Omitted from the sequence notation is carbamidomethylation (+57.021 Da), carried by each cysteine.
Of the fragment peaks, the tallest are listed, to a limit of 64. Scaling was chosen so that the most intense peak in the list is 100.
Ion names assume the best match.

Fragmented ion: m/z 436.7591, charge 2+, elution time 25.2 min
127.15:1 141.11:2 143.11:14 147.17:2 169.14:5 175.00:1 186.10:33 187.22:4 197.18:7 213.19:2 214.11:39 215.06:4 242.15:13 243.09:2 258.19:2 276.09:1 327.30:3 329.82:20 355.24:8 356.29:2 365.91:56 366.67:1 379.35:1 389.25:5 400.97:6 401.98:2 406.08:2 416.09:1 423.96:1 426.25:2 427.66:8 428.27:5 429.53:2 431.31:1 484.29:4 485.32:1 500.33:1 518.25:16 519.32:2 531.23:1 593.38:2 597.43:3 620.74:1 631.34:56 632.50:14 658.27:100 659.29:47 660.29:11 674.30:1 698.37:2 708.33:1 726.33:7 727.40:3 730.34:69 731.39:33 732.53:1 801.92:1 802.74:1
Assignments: 389.25 (y3); 518.25 (y4); 631.34 (y5); 730.34 (y6); 365.91 (y6++); 143.11 (b2); 242.15 (b3); 355.24 (b4); 484.29 (b5); 597.43 (b6); 726.33 (b7); 214.11 (a3); 327.30 (a4); 427.66 (parent-H2O++); 356.29 (b4 13C); 485.32 (b5 13C); 519.32 (y4 13C); 632.50 (y5 13C); 727.40 (b7 13C); 731.39 (y6 13C)
Assignment: AAVLEIEK (0.99)
Mods: none
Chemical formula: C39H69N9O13
Precursor mass error: +2.5 ppm
Share of listed intensity explained: 56%
Backbone bonds with an ion: 6 of 7

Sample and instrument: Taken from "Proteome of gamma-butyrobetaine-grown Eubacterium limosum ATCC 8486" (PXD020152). The sample was taken from Eubacterium limosum. Digestion: trypsin. Acquired on Orbitrap Fusion. The fragment scans are low resolution (about ±0.5 m/z).